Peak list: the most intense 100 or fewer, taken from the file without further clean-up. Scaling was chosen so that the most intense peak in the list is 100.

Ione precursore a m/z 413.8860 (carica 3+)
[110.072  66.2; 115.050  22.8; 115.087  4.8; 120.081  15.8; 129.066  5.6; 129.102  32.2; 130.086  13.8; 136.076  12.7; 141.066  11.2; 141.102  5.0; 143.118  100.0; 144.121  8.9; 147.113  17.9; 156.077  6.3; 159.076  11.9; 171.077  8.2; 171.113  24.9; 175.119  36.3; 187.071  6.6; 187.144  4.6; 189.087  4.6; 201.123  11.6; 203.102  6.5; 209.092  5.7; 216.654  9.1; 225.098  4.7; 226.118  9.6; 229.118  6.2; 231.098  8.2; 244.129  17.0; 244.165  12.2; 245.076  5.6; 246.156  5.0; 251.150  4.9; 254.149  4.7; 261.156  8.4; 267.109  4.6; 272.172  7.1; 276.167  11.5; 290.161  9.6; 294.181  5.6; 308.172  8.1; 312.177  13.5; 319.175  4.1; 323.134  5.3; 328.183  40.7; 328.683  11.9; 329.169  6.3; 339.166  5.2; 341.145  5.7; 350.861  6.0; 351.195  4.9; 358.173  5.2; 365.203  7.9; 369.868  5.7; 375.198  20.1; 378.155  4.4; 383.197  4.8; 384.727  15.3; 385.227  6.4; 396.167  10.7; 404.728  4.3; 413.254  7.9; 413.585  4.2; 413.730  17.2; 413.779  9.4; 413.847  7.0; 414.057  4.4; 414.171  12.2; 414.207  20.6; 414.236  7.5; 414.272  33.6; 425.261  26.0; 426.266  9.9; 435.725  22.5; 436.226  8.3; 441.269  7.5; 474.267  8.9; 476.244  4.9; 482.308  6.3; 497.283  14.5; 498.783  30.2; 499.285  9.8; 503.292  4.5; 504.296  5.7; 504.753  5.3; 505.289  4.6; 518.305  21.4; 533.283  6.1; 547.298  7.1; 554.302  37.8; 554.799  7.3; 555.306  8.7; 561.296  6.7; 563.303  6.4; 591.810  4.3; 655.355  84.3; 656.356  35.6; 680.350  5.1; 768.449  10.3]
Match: GGEDLLHK(gg)TR
Certainty: confident
Calculated mass: 1238.6367 Da
Mass error: -0.5 ppm
Matched intensity: 36%
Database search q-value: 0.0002
From protein: Protein transport protein SEC31 (A0A0F7SQD3)
Protein positions: 740-749
Protein's organism: Phaffia rhodozyma
Precursor neutral mass: 1238.636 Da
Labelled peaks: y1+ 175.119, y2+ 276.167, y3+ 518.305, y4+ 655.355, y4++ 328.183, y5+ 768.449, y5++ 384.727, y6++ 441.269, y7++ 498.783, y8++ 563.303, y9++ 591.810, b2+ 115.050, y8-H2O++ 554.302, imm(H) 110.072, y4++ 13C 328.683, y5++ 13C 385.227, y7++ 13C 499.285, y8-H2O++ 13C 554.799, y8-H2O++ 13C2 555.306, y4+ 13C 656.356

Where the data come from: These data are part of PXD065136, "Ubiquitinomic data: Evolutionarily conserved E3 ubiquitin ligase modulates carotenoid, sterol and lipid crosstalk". Material from Phaffia rhodozyma was analysed. The proteins underwent trypsin digestion. Acquired on Q Exactive HF-X with HCD.